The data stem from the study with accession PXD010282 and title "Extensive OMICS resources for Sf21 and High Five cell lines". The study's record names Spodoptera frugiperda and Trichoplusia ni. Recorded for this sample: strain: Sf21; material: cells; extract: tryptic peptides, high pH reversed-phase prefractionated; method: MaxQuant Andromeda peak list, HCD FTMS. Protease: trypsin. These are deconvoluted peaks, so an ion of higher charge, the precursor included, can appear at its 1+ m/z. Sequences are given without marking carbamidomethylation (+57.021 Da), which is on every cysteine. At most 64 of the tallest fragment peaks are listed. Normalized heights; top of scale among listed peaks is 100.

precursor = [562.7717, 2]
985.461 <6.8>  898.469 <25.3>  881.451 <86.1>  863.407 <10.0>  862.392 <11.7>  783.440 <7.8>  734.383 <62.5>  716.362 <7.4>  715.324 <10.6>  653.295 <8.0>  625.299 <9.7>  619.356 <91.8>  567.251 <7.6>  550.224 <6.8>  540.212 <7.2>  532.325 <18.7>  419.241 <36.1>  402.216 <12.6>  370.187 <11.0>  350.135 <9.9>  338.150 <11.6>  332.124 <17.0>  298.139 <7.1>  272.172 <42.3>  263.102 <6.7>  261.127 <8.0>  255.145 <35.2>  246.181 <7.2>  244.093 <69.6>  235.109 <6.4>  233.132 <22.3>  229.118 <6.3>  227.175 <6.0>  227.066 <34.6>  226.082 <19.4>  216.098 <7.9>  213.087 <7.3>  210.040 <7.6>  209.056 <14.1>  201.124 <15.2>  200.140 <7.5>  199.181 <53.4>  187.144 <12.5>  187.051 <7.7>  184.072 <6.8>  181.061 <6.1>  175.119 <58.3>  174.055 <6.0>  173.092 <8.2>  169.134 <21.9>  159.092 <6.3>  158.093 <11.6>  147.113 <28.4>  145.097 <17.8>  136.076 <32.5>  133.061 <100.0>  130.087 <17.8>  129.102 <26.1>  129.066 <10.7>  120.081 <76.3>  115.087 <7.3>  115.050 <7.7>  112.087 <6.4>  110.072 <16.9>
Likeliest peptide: DQFDSIFPR, probability 60% or DQFDSLFPR, probability 40%
These differ only by I and L, which have the same mass.
Precursor neutral mass: 1123.529 Da
Peak annotations (first sequence):
112.087: R-NH3 immonium
120.081: F immonium
158.093: y1-NH3
175.119: y1
201.124: SI internal
216.098: a2
226.082: b2-H2O
227.066: b2-NH3
235.109: FD-CO internal
244.093: b2
255.145: y2-NH3
263.102: FD internal
272.172: y2
332.124: FDS-H2O internal
350.135: FDS internal
402.216: y3-NH3
419.241: y3
532.325: y4
619.356: y5
734.383: y6
881.451: y7